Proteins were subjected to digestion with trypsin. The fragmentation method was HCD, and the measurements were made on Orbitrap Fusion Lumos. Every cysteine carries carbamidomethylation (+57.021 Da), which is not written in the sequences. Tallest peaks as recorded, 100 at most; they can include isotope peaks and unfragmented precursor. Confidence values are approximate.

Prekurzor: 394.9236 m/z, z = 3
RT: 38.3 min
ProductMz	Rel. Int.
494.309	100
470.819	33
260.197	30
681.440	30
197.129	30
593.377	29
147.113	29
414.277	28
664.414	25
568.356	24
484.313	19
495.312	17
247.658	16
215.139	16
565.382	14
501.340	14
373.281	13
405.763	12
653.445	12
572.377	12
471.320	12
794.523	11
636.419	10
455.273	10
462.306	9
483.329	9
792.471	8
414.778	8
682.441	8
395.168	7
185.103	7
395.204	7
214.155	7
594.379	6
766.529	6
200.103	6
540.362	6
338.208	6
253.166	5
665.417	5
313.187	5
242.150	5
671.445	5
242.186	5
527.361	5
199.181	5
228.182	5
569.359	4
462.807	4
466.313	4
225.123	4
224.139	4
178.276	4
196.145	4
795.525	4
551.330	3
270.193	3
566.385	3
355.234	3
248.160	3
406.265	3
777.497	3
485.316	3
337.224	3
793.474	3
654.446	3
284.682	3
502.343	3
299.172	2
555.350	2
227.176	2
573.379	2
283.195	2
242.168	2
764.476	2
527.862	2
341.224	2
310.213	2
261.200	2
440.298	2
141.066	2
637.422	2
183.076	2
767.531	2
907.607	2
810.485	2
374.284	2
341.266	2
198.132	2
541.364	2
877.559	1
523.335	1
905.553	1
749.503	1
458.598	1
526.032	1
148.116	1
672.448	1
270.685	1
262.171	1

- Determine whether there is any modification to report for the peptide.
  No modifications to list.

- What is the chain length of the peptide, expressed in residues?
  A total of 10 residues.

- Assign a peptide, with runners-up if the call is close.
  ELLRVAQILK
Assignment confidence: near certain

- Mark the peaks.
  - 147.11: y1 +K
- 260.20: y2 +L
- 373.28: y3 +I
- 501.34: y4 +Q
- 572.38: y5 +A
- 671.45: y6 +V
- 414.28: y7 2+ +R
- 470.82: y8 2+ +L
- 527.36: y9 2+ +L
- 810.49: b7
- 242.19: y2-H2O
- 483.33: y4-H2O
- 484.31: y4-NH3
- 555.35: y5-NH3
- 405.76: y7-NH3 2+
- 462.31: y8-NH3 2+
- 225.12: b2-H2O
- 338.21: b3-H2O
- 494.31: b4-H2O
- 247.66: b4-H2O 2+
- 593.38: b5-H2O
- 664.41: b6-H2O
- 792.47: b7-H2O
- 905.55: b8-H2O
- 215.14: a2
- 199.18: LL-CO internal
- 200.10: AQ internal
- 214.16: QI-CO internal
- 227.18: LL internal
- 242.15: QI internal
- 270.19: LR internal
- 299.17: VAQ internal
- 313.19: AQI internal
- 355.23: QIL internal
- 440.30: LRVA internal
- 455.27: RVAQ internal
- 148.12: y1 iso1
- 248.16: b4-H2O 2+ iso1
- 261.20: y2 iso1
- 374.28: y3 iso1
- 406.27: y7-NH3 2+ iso1
- 414.78: y7 2+ iso1
- 462.81: y8-NH3 2+ iso1
- 471.32: y8 2+ iso1
- 485.32: y4-NH3 iso1
- 495.31: b4-H2O iso1
- 502.34: y4 iso1
- 527.86: y9 2+ iso1
- 573.38: y5 iso1
- 594.38: b5-H2O iso1
- 665.42: b6-H2O iso1
- 672.45: y6 iso1
- 793.47: b7-H2O iso1

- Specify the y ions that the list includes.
  y1, y2, y3, y4, y5, y6, y7, y8 and y9.

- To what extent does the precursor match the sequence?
  Theory gives m/z 394.9238; the error is then -0.5 ppm.